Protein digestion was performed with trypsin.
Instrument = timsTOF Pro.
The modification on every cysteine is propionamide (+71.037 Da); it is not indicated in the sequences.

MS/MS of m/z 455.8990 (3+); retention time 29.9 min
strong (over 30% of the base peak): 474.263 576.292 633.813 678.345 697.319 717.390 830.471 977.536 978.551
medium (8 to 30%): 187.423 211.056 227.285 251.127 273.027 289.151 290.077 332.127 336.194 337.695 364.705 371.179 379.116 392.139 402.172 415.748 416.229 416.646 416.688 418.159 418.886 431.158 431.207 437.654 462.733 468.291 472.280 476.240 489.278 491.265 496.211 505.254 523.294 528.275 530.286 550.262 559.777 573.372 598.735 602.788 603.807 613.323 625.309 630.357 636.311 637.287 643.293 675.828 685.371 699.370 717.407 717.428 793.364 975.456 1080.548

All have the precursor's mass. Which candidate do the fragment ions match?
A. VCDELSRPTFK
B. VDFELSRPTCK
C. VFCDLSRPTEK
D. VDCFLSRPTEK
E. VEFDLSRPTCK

VDCFLSRPTEK, labeled D.

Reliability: near certain
Labelled peaks: y7++ = 415.75; y4 = 474.26; y8++ = 489.28; y9++ = 576.29; y5-NH3 = 613.32; y10-NH3++ = 625.31; y5 = 630.36; y10++ = 633.81; y6-H2O = 699.37; y6 = 717.39; y7 = 830.47; y8 = 977.54